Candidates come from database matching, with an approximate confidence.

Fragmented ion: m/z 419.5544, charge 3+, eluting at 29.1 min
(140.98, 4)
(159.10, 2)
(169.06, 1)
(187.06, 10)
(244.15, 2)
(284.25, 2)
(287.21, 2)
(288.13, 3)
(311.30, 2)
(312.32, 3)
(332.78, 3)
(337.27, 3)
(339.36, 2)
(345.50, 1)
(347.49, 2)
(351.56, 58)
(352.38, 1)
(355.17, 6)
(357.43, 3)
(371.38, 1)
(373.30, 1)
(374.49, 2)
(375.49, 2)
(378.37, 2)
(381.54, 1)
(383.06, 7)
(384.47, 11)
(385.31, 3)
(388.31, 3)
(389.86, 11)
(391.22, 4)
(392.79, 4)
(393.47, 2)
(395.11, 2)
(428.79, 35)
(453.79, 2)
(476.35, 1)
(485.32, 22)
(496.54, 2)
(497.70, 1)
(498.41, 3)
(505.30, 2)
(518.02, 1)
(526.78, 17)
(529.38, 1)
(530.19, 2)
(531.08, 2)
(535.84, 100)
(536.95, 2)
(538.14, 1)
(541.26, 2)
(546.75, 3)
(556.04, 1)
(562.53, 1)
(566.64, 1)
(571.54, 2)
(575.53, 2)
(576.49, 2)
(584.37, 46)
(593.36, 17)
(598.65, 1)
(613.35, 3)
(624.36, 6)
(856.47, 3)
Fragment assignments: 613.35 [y5] | 856.47 [y7 +S(+27.99)K] | 428.79 [y7++] | 485.32 [y8++ +I] | 535.84 [y9++ +T] | 593.36 [y10++ +D] | 187.06 [b2 +AD] | 288.13 [b3 +T] | 526.78 [y9-H2O++] | 584.37 [y10-H2O++] | 159.10 [a2]
Match: ADTIS(+27.99)KSELHK, probability 50% / ADTISK(+27.99)SELHK, probability 30% / ADTISKS(+27.99)ELHK, probability 10%
Same sequence; the site is what is uncertain.
Taxon: Rattus norvegicus

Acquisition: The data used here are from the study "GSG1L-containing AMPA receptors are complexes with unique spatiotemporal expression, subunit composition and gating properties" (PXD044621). Sampled organism(s): Rattus norvegicus. Experimental condition: material: brain membranes; extract: affinity purified protein complexes, in-gel tryptic digest. Proteins were proteolysed with trypsin. Instrument used: LTQ Orbitrap Elite. Low-resolution MS/MS; allow 0.5 m/z on fragment masses.